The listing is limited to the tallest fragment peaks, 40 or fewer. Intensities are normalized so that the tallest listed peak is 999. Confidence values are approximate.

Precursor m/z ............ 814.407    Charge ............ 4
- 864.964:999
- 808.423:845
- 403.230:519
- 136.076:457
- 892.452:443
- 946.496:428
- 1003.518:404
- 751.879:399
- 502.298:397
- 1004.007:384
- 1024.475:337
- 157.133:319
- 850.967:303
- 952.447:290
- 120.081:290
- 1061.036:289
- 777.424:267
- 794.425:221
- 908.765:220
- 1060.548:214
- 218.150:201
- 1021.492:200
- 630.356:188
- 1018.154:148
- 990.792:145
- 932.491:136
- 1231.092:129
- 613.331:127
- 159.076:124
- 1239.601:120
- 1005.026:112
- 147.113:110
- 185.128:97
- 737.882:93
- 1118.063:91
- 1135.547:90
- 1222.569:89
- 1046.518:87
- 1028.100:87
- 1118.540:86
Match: GIC(+57.02)FIRTSRPENAIIYNNNEDFQVGQAK
Match probability: 0.99
Could also be: none found
Mods: carbamidomethylation on C3
Molecular formula: C141H220N42O45S
Explained intensity: 69%
Bond coverage: 14 of 27
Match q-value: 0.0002
From protein: Transketolase (TKT, P29401)
Residues: 466-493
Species: Homo sapiens
Precursor neutral mass: 3253.599 Da
Stretches of unproven order: G1-A13, G25-Q26
Peak assignments:
| m/z | ion |
|---|---|
| 120.081 | Imm-F |
| 136.076 | Imm-Y |
| 147.113 | y1 |
| 157.133 | AI-CO internal |
| 185.128 | AI internal |
| 218.150 | y2 |
| 403.230 | y4 |
| 502.298 | y5 |
| 613.331 | y6-NH3 |
| 630.356 | y6 |
| 751.879 | b13^2+ |
| 777.424 | y7 |
| 808.423 | b14^2+ |
| 864.964 | b15^2+ |
| 892.452 | y8 |
| 946.496 | b16^2+ |
| 1003.518 | b17^2+ |
| 1021.492 | y9 |
| 1060.548 | b18^2+ |
| 1135.547 | y10 |
| 1231.092 | b21-NH3^2+ |
| 1239.601 | b21^2+ |

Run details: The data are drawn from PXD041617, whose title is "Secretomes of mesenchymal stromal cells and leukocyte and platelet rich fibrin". The biological source of the sample is Homo sapiens. Conditioned media (48 h supplement-free culture or L-PRF), 3 kDa ultrafiltration, BCA assay, 10 µg protein trypsin digested; 0.5 µg peptides on Ultimate 3000 nano-LC with Orbitrap Exploris 480, label-free quantitation. The sample: material: L-PRF conditioned medium; extract: conditioned medium, 3 kDa ultrafiltration. Protease for the digest: trypsin. Frag. method: HCD.